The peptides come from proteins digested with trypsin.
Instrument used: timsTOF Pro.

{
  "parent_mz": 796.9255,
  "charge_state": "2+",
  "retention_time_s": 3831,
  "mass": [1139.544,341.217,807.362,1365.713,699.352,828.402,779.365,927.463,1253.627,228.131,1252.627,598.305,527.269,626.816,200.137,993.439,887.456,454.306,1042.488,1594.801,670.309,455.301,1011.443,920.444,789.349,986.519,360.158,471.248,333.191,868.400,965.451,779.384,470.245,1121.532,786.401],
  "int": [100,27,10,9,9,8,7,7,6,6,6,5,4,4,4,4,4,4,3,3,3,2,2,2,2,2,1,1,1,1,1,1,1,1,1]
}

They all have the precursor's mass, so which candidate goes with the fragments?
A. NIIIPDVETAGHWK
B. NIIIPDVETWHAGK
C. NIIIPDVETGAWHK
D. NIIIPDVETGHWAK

A: NIIIPDVETAGHWK. The matched b and y ions number 15 for A, 12 for B, 13 for C and 12 for D.

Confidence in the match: confident, 99%
Peaks accounted for: a2+ 200.14, b2+ 228.13, y2+ 333.19, b3+ 341.22, b4+ 454.31, y3+ 470.25, y4+ 527.27, y5+ 598.31, y11++ 626.82, y6+ 699.35, y7+ 828.40, y8+ 927.46, y9+ 1042.49, y10-H2O+ 1121.53, y10+ 1139.54, y11+ 1252.63, y11+ isotope 1253.63, y12+ 1365.71